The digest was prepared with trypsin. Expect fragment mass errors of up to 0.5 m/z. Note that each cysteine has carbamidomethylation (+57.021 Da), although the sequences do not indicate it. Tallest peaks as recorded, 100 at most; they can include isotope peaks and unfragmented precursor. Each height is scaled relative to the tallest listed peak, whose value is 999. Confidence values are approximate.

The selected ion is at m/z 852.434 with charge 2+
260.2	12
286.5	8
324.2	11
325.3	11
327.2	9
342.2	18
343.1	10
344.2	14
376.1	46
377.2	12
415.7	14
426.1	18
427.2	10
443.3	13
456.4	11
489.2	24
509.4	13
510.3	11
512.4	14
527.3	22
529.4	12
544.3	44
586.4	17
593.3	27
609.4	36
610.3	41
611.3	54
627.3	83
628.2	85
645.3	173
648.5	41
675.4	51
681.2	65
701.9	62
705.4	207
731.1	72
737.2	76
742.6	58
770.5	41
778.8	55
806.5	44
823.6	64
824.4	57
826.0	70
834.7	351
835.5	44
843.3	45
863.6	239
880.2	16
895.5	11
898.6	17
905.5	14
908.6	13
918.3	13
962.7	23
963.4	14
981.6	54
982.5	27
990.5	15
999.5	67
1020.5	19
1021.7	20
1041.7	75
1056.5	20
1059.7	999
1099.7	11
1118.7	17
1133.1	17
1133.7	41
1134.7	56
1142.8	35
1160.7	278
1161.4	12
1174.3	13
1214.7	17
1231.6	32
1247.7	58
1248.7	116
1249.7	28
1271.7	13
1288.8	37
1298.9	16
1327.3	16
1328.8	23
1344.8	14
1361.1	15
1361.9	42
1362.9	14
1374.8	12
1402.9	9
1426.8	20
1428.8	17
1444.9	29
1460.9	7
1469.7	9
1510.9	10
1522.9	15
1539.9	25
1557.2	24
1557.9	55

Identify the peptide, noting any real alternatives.
SDVNQTPVGTGPYQIK (confidence 99%)

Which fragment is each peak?
527.3: b5-NH3; 544.3: b5; 627.3: b6-H2O; 628.2: b6-NH3; 645.3: b6; 648.5: y5; 701.9: y13^2; 705.4: y6; 806.5: y7; 823.6: b8-H2O; 863.6: y8; 962.7: y9; 981.6: b10-H2O; 999.5: b10; 1041.7: y10-H2O; 1059.7: y10; 1142.8: y11-H2O; 1160.7: y11; 1444.9: b14; 1539.9: b15-H2O; 1557.9: b15

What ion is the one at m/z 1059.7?
m/z 1059.7 is y10: the last 10 residues (PVGTGPYQIK), charge 1+.

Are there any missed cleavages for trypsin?
None were missed.

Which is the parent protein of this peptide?
ABC transporter, substrate-binding protein (NWMN_0173, A0A0H3KDN6), residues 162 to 177.

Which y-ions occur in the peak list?
y5, y6, y7, y8, y9, y10, y11 and y13.